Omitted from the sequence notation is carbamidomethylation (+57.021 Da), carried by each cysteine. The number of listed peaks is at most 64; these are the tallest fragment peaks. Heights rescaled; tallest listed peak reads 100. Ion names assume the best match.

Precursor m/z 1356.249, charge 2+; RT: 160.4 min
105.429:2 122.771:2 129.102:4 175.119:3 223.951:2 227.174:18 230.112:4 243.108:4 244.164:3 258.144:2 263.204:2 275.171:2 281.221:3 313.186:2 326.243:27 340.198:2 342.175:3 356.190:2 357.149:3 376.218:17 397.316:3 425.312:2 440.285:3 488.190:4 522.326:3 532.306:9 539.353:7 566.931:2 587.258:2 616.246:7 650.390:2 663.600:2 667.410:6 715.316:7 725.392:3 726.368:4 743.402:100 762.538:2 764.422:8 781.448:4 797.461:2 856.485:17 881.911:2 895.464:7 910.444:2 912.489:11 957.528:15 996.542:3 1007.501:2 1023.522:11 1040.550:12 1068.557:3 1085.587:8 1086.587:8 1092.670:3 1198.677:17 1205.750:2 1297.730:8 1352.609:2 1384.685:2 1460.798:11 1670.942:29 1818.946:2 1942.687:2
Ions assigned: y1-H2O = 129.102, b2 = 227.174, int. QT = 230.112, int. NQ = 243.108, y2-NH3 = 258.144, y2 = 275.171, int. VVN = 313.186, b3 = 326.243, int. VNQ = 342.175, int. NQN = 357.149, y3 = 376.218, a4 = 397.316, b4 = 425.312, int. NQNM = 488.190, b5-NH3 = 522.326, y5 = 532.306, b5 = 539.353, b6-NH3 = 650.390, b6 = 667.410, y7-H2O = 725.392, y7-NH3 = 726.368, y7 = 743.402, b7-NH3 = 764.422, b7 = 781.448, y8 = 856.485, b8-NH3 = 895.464, b8 = 912.489, y9 = 957.528, b9-NH3 = 1023.522, b9 = 1040.550, y10-NH3 = 1068.557, y10 = 1085.587, y19++ = 1086.587, y11 = 1198.677, y12 = 1297.730, y13 = 1460.798, y15 = 1670.942
Best hit: LIVVNQNMQPLYVLQTLPNGVTQK with an M+1 precursor
Reliability: good, 90%
Modified residues: none
Formula: C122H204N32O35S
Explained intensity: 85%
Cleavages seen: 18 of 23
Protein's organism: Homo sapiens

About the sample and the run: The origin of the sample is Homo sapiens. Sample details: method: strong cation exchange fractionation; extract: strong cation exchange peptide fraction; fraction: SCX fraction X. The digesting enzyme was trypsin. Acquired with HCD fragmentation.